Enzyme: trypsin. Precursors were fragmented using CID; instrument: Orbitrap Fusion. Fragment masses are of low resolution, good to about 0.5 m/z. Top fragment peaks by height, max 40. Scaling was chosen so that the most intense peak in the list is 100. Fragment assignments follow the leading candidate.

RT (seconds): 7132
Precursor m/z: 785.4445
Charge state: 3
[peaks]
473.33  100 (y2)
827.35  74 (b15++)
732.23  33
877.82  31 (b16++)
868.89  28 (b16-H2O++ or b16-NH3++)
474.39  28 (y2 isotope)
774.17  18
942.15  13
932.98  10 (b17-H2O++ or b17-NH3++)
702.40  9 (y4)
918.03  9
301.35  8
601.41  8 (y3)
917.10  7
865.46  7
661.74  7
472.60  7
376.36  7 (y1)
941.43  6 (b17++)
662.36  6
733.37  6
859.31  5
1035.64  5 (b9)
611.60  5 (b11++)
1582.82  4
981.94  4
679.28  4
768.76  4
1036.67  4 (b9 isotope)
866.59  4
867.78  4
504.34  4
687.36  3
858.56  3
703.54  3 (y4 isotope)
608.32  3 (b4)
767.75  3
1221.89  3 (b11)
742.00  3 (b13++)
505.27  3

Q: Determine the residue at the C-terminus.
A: It is lysine (K).

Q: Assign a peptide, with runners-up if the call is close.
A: [TMT6plex]-APPIASVGLDATC[Carbamidomethyl]AVTQPK[TMT6plex] (very strong)

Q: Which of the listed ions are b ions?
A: b4, b9, b11, b13, b15, b16 and b17.